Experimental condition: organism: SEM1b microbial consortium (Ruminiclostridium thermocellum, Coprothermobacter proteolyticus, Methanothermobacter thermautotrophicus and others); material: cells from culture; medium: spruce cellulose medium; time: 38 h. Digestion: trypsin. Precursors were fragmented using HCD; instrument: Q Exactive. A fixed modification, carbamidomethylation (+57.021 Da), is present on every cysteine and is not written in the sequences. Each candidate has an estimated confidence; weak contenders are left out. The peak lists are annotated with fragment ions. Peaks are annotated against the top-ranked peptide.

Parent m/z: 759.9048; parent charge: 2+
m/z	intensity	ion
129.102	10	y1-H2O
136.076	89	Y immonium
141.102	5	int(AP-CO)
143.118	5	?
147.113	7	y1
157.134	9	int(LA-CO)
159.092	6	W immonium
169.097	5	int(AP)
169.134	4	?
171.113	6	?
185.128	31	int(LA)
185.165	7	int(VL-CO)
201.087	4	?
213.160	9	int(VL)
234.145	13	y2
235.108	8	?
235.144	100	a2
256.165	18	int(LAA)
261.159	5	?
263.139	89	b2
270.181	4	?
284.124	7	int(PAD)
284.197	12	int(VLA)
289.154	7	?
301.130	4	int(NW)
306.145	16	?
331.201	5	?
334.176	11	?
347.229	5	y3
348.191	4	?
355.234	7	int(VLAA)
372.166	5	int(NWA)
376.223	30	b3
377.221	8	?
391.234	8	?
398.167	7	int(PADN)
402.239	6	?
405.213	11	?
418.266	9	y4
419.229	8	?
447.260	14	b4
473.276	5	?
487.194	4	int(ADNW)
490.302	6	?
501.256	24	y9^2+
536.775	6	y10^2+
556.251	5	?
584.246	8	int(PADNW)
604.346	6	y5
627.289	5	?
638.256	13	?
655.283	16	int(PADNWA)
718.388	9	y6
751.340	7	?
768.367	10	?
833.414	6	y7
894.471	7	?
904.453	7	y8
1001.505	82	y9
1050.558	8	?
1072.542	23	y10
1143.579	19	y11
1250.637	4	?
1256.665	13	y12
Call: YVLAAPADNWAISK (confidence 99%)
Chemical formula: C71H107N17O20; Calculated mass: 1517.7878 Da; Backbone bonds with an ion: 12 of 13; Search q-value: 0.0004; Protein: Extracellular solute-binding protein family 1 (Cst_c04690, L7VLV4); Position in protein: 335-348; Species: Thermoclostridium stercorarium